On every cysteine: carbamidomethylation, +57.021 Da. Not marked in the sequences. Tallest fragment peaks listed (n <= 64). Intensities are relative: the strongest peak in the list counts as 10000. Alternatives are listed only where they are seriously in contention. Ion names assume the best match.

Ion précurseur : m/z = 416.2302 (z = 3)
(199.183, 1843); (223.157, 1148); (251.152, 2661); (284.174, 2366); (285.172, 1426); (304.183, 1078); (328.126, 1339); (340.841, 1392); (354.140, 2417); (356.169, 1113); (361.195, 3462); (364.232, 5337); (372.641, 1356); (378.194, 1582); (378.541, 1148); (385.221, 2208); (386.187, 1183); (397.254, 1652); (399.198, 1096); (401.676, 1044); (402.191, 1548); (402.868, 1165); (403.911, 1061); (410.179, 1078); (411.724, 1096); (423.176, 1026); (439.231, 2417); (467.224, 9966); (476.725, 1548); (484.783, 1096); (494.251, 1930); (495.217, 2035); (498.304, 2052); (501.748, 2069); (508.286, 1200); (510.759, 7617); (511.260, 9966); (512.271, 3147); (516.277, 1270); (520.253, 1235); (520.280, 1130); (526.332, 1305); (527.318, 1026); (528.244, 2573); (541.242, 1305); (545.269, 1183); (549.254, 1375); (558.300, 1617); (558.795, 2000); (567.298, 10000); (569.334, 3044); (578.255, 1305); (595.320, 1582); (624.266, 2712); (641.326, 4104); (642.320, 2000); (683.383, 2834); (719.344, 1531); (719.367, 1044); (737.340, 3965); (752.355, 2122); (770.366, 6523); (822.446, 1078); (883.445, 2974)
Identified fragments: 284.174 y2 +HK | 397.254 y3 +L | 641.326 y5 +DE | 770.366 y6 +E | 883.445 y7 +L | 510.759 y8^2 +H | 340.841 y8^3 | 567.298 y9^2 +L | 364.232 b3 +LLH | 361.195 b6^2 +LED | 508.286 y4-H2O | 752.355 y6-H2O | 501.748 y8-H2O^2 | 558.300 y9-H2O^2 | 558.795 y9-NH3^2 | 199.183 a2 | 495.217 internal HLED
Rank 1: LLHLEDELHK
P(correct): 99%
Elemental formula: C56H91N15O17; Mass error: -2.4 ppm

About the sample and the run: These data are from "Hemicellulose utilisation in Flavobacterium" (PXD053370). Organism(s): Flavobacterium sp. F52. Experimental condition: strain: DSM2064 (UW101); material: whole cells; medium: minimal A medium with xyloglucan. Proteolytic enzyme: trypsin. Instrument used: Orbitrap Fusion.